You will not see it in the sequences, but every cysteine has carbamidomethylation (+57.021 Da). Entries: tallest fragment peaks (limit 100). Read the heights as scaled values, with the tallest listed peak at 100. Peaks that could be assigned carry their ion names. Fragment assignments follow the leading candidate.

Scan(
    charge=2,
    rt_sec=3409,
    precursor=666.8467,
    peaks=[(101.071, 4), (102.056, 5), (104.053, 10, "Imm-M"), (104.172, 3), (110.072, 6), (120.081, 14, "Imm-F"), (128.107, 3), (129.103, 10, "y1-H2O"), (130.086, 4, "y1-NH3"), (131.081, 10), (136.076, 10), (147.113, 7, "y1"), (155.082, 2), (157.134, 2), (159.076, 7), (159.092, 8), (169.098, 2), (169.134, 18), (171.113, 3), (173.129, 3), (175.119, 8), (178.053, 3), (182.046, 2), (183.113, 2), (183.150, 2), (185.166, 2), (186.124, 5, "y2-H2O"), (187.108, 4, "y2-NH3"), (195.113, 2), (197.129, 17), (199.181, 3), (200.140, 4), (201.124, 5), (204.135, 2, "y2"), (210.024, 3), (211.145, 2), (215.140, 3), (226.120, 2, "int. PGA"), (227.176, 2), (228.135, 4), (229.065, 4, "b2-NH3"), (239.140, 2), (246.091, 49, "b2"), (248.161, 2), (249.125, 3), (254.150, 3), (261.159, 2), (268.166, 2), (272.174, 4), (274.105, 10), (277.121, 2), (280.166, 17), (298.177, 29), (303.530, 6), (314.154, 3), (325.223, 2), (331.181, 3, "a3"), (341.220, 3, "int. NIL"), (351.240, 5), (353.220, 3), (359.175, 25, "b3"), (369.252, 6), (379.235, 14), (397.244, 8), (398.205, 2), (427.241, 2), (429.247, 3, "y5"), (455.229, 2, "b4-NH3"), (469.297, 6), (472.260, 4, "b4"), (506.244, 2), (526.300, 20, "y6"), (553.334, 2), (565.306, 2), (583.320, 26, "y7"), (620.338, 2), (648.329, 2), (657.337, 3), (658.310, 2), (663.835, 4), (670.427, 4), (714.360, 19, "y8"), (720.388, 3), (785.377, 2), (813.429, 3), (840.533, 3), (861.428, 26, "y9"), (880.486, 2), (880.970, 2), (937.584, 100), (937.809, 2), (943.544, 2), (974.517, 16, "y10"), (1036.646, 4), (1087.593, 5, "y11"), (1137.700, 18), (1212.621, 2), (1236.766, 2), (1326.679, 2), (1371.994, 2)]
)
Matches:
1. MNILFMGPPGAGK - near certain

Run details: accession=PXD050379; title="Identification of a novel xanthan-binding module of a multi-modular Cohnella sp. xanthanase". The sample under study is from Cohnella sp. Recorded for this sample: strain: 56 VKM B-36720; genome: JAZDQE000000000; material: culture supernatant (secretome); extract: in-gel tryptic digest. The protein sample was treated with trypsin for digestion. Spectra were recorded on Q Exactive HF using HCD fragmentation.